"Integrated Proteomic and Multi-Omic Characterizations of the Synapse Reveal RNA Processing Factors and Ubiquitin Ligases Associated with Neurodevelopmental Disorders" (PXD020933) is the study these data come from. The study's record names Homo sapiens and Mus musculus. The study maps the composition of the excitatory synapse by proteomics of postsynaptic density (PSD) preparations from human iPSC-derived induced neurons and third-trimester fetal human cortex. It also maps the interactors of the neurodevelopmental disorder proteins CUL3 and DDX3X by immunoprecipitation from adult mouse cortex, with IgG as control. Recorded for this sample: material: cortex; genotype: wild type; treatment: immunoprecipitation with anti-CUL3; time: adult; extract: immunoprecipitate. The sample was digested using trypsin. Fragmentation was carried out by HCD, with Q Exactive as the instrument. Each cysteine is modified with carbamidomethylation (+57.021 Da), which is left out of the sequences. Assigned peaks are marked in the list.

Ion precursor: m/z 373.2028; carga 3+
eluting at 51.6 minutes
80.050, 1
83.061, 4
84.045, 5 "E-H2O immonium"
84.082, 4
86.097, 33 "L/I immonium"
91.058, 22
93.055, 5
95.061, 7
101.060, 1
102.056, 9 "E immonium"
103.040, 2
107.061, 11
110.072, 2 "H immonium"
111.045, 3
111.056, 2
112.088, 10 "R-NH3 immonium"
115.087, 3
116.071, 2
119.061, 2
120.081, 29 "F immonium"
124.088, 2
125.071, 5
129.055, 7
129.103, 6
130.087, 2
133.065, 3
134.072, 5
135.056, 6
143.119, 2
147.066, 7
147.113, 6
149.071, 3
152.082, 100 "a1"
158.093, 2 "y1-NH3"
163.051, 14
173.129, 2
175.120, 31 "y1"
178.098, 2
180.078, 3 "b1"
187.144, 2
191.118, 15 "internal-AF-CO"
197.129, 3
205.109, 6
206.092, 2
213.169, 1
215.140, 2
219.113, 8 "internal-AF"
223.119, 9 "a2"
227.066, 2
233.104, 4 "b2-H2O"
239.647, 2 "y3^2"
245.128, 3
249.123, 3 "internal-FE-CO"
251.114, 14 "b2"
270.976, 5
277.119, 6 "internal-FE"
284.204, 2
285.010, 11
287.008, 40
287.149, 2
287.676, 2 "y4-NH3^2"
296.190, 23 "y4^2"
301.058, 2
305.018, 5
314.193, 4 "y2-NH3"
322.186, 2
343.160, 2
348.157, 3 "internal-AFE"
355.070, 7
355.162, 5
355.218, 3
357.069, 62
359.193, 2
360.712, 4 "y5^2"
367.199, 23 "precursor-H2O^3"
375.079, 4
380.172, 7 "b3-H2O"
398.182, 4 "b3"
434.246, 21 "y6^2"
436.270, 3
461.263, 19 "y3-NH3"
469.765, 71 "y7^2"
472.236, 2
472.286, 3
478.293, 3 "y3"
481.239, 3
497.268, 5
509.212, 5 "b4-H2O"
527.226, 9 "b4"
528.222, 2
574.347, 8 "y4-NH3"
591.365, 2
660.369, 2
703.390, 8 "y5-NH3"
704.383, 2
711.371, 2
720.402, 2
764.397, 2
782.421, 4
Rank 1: (ac)-HAFEIFRR (85%) or something else (15%)
PTMs: acetylation on the N-terminus
Chemical formula: C52H76N16O12
Calculated mass: 1116.5829 Da
Explained intensity: 59%
Bond coverage: 6 of 7
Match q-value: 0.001
Order not shown by the fragments: F6-R7